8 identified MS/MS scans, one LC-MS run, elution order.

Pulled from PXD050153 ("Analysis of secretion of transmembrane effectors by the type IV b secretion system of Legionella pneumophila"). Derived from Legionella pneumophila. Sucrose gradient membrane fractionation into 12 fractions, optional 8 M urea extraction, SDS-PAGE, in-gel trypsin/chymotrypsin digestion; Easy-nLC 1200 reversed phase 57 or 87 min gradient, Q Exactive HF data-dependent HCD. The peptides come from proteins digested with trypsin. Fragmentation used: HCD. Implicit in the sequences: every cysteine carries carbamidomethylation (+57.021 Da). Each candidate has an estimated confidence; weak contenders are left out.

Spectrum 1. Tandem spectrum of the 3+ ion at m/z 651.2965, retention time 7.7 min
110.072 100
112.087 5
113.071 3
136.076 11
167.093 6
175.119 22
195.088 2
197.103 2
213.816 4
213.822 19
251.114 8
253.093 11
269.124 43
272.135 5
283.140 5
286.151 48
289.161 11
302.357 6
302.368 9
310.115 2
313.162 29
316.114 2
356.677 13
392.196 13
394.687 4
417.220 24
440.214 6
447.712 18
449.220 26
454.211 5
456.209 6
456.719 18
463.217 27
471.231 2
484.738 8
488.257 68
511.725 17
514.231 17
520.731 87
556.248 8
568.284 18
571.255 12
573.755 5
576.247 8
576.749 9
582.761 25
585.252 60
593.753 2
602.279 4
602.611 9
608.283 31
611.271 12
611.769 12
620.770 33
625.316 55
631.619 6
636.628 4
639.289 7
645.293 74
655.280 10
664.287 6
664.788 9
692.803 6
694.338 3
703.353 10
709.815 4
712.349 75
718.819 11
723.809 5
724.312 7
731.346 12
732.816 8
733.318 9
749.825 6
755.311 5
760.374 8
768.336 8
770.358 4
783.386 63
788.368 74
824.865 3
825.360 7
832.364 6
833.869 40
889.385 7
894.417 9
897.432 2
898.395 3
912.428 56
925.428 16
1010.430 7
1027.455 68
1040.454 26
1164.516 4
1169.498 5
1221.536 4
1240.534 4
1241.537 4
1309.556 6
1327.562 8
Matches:
1. ERPANYGHDEASHAQNR, probability 99%
Elemental formula: C79H118N30O29; Protein: Peptidoglycan-associated lipoprotein (pal, P26493)
Fragment assignments:
ion	m/z
Imm-H	110.072
Imm-R-17	112.087
Imm-Y	136.076
internal GH-28	167.093
y1	175.119
internal GH	195.088
internal HD	253.093
b2-17	269.124
y2-17	272.135
internal PAN	283.140
b2	286.151
y2	289.161
internal GHD	310.115
y5(2+)	313.162
internal DEA	316.114
y6(2+)	356.677
y7(2+)	392.196
b7(2+)	394.687
y3	417.220
y8-18(2+)	447.712
b8-18(2+)	454.211
y8(2+)	456.719
b8(2+)	463.217
y4-17	471.231
y4	488.257
b9-18(2+)	511.725
y9(2+)	514.231
b9(2+)	520.731
y15(3+)	556.248
b5	568.284
y10-18(2+)	573.755
b10-18(2+)	576.247
b10-18(2+)+i	576.749
y10(2+)	582.761
b10(2+)	585.252
y16(3+)	608.283
y11(2+)	611.271
b11-18(2+)	611.769
b11(2+)	620.770
y5	625.316
parent-18(3+)	645.293
b12-18(2+)	655.280
b12(2+)	664.287
b12(2+)+i	664.788
y12(2+)	692.803
y6-18	694.338
a6	703.353
y6	712.349
b13-18(2+)	723.809
b13-18(2+)+i	724.312
b6	731.346
b13(2+)	732.816
b13(2+)+i	733.318
y13(2+)	749.825
a7	760.374
b14(2+)	768.336
b7-18	770.358
y7	783.386
b7	788.368
y15-18(2+)	824.865
y15-17(2+)	825.360
b15(2+)	832.364
y15(2+)	833.869
b16(2+)	889.385
y8-18	894.417
a8	897.432
y8	912.428
b8	925.428
y9-17	1010.430
y9	1027.455
b9	1040.454
y10	1164.516
b10	1169.498
y11	1221.536
b11	1240.534
b11+i	1241.537
b12-18	1309.556
b12	1327.562

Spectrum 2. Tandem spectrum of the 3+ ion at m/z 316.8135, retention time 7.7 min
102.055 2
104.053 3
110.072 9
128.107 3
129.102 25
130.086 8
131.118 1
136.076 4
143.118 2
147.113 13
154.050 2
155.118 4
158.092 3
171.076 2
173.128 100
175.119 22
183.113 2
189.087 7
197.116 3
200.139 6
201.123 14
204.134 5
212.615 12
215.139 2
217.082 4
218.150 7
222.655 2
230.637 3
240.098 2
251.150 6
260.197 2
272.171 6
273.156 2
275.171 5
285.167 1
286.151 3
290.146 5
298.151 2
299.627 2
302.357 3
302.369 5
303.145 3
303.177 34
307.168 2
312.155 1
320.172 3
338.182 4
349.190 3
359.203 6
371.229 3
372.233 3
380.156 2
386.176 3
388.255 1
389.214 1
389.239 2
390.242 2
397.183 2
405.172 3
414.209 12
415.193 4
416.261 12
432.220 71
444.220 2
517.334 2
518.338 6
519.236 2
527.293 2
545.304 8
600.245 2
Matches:
1. IHSM(+15.99)DMAK, probability 90%
Elemental formula: C38H65N11O13S2
Fragment assignments:
ion	m/z
Imm-M	104.053
Imm-H	110.072
y1-18	129.102
y1-17	130.086
y1	147.113
y2-18	200.139
y2-17	201.123
y2	218.150
b2	251.150
b3-18	320.172
b3	338.182
y3	349.190
b5	600.245

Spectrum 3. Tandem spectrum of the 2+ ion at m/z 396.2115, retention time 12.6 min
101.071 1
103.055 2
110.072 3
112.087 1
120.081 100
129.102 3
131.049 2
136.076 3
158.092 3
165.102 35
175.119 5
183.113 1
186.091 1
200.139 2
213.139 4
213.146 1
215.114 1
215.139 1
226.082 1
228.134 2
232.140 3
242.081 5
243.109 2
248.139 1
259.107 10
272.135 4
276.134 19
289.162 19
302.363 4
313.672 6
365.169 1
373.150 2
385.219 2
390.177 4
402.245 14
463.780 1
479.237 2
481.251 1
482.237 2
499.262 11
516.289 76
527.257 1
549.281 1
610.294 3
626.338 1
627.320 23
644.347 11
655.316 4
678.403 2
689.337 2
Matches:
1. FQNLGGR, probability 99%
Elemental formula: C34H54N12O10; Protein: ATP-dependent zinc metalloprotease FtsH (ftsH, A0AAN5T7W4)
Fragment assignments:
ion	m/z
Imm-Q	101.071
Imm-R-17	112.087
Imm-F	120.081
y1-17	158.092
y1	175.119
internal NL-28	200.139
y2-17	215.114
internal NL	228.134
y2	232.140
internal QN	243.109
a2	248.139
b2-17	259.107
y3-17	272.135
b2	276.134
y3	289.162
b3-17	373.150
y4-17	385.219
b3	390.177
y4	402.245
y5-17	499.262
y5	516.289
y6-17	627.320
y6	644.347

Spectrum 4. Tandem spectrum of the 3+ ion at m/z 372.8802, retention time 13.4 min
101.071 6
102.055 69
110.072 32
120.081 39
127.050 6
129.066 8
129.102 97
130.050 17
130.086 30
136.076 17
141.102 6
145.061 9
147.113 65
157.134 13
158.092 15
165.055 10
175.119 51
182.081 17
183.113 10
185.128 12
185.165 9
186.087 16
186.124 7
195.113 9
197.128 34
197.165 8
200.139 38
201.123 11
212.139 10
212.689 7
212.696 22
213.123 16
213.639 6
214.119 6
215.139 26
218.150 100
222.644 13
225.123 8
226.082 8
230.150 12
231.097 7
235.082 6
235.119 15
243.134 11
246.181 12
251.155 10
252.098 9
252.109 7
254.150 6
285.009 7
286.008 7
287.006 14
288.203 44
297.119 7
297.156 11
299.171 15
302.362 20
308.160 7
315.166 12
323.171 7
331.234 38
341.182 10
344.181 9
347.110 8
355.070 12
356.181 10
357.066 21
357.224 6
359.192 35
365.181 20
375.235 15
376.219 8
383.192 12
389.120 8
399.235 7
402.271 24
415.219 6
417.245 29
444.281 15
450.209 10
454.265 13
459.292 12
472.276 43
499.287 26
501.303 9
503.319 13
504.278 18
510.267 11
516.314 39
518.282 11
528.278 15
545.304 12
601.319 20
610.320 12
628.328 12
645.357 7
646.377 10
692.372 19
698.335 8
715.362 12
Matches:
1. KTEIENAIAK, probability 99%
Elemental formula: C48H85N13O17; Protein: Dot/Icm T4SS effector RavY (ravY, A0AAN5PEV5)
Fragment assignments:
ion	m/z
Imm-E	102.055
y1-18	129.102
y1-17	130.086
y1	147.113
y2-18	200.139
y2-17	201.123
b2-18	212.139
b2-17	213.123
y2	218.150
b2	230.150
internal NAI	299.171
y3	331.234
b3-18	341.182
internal TEI	344.181
b3	359.192
y4	402.271
a4	444.281
b4-18	454.265
b4	472.276
y5-17	499.287
y5	516.314
b5	601.319
y6-17	628.328
y6	645.357
b6-17	698.335
b6	715.362

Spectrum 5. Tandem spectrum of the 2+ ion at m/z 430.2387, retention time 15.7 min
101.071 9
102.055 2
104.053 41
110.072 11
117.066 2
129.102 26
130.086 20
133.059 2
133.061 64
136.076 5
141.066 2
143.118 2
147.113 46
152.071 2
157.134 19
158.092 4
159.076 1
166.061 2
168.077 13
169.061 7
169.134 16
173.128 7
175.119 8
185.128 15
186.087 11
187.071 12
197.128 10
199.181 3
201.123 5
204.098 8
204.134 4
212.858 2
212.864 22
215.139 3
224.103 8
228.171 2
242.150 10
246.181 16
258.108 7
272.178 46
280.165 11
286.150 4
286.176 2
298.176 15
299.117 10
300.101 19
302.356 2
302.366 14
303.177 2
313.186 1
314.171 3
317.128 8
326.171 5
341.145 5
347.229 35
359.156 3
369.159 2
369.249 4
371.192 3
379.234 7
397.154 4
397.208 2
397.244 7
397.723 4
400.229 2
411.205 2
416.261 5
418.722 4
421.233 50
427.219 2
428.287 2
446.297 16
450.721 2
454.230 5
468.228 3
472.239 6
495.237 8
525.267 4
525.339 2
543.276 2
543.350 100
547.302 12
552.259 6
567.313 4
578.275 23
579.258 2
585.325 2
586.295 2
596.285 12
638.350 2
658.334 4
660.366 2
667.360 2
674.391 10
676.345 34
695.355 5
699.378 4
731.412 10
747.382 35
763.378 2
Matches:
1. QGMPVTVK, probability 99%
Elemental formula: C37H66N10O11S
Fragment assignments:
ion	m/z
a1	101.071
Imm-M	104.053
y1-18	129.102
y1-17	130.086
y1	147.113
a2	158.092
b2-18	168.077
b2-17	169.061
internal PV-28	169.134
internal VT-28	173.128
b2	186.087
internal PV	197.128
internal VT	201.123
y4-17(2+)	215.139
y2-18	228.171
y2	246.181
y5(2+)	272.178
internal PVT-18	280.165
internal PVT	298.176
b3-18	299.117
b3-17	300.101
b3	317.128
y3	347.229
b4-17	397.154
internal PVTV	397.244
parent-18(2+)	421.233
y4-18	428.287
y4	446.297
b5-18	495.237
y5-18	525.339
y5	543.350
b6-18	596.285
y6	674.391
b7-18	695.355
y7	731.412

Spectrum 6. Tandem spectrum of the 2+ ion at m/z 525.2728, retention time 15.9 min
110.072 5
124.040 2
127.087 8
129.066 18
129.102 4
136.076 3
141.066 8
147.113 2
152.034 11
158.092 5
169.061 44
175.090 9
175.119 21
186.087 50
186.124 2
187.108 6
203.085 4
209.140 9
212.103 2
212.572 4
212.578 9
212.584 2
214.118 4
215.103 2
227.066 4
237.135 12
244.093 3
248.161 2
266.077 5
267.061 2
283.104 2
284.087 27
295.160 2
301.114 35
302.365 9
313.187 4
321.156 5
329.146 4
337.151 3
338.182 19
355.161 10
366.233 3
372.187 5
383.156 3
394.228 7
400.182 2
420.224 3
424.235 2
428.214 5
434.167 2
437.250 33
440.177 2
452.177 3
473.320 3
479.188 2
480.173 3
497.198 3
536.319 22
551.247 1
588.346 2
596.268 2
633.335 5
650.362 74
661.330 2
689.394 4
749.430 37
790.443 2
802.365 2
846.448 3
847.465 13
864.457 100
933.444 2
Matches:
1. GQDVNVVYR, probability 99%
Elemental formula: C45H72N14O15; Protein: D-alanyl-D-alanine carboxypeptidase (dacB, A0A128MI71)
Fragment assignments:
ion	m/z
Imm-Y	136.076
a2	158.092
b2-17	169.061
y1	175.119
b2	186.087
internal VN-28	186.124
internal DV-28	187.108
internal VN	214.118
internal DV	215.103
internal QD	244.093
b3-18	283.104
b3-17	284.087
b3	301.114
internal VNV	313.187
y2-17	321.156
internal DVN	329.146
y2	338.182
a4	372.187
b4-17	383.156
b4	400.182
y3-17	420.224
internal DVNV	428.214
y3	437.250
b5-17	497.198
y4	536.319
b6-17	596.268
y5-17	633.335
y5	650.362
y6	749.430
y7-18	846.448
y7	864.457

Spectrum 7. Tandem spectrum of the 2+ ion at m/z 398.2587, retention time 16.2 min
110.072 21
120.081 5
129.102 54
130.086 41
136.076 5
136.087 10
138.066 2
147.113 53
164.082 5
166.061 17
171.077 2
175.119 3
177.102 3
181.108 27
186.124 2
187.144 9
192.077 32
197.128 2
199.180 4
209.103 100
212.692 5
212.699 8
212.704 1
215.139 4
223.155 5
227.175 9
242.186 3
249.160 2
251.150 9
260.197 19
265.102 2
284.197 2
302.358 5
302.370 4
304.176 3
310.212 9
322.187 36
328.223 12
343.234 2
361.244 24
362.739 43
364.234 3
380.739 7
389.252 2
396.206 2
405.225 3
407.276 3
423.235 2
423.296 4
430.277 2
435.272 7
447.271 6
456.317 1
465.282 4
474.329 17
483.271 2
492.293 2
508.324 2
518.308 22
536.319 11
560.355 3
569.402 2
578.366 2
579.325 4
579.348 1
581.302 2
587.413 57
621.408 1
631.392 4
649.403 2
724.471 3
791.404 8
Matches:
1. AHLITLK, probability 99%
Elemental formula: C37H66N10O9
Fragment assignments:
ion	m/z
Imm-H	110.072
y1-18	129.102
y1-17	130.086
y1	147.113
a2	181.108
internal IT-28	187.144
internal IT-18	197.128
internal LI-28	199.180
b2	209.103
internal IT	215.139
internal HL-28	223.155
internal LI	227.175
y2-18	242.186
internal HL	251.150
y2	260.197
b3-18	304.176
internal LIT-18	310.212
b3	322.187
internal LIT	328.223
y3-18	343.234
y3	361.244
y6(2+)	362.739
internal HLI	364.234
parent-18(2+)	389.252
a4	407.276
b4	435.272
y4-18	456.317
internal HLIT	465.282
y4	474.329
a5	508.324
b5-18	518.308
b5	536.319
y5-18	569.402
y5	587.413
a6	621.408
b6-18	631.392
b6	649.403
y6	724.471

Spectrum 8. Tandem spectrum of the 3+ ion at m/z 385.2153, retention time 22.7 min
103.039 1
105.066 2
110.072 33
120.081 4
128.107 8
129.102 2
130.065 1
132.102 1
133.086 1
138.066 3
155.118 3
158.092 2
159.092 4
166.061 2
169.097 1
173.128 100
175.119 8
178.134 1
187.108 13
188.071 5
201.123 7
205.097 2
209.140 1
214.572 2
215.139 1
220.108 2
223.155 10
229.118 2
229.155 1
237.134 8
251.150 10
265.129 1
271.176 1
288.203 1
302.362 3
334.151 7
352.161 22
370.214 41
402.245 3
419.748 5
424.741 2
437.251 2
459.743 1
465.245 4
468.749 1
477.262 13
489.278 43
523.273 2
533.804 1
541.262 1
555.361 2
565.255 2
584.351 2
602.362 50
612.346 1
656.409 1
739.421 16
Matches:
1. SIDVHISNLR, probability 99%
Elemental formula: C49H84N16O16; Protein: CpxR (cpxR, Q7WTV5)
Fragment assignments:
ion	m/z
Imm-H	110.072
y1-17	158.092
a2	173.128
y1	175.119
b2	201.123
internal VH-28	209.140
internal HI-28	223.155
internal ID	229.118
internal VH	237.134
internal HI	251.150
y2-17	271.176
y2	288.203
internal DVH	352.161
y6(2+)	370.214
y3	402.245
y7(2+)	419.748
internal VHIS	437.251
internal IDVH	465.245
y8-17(2+)	468.749
y8(2+)	477.262
y4	489.278
y9(2+)	533.804
y5-18	584.351
y5	602.362
y6	739.421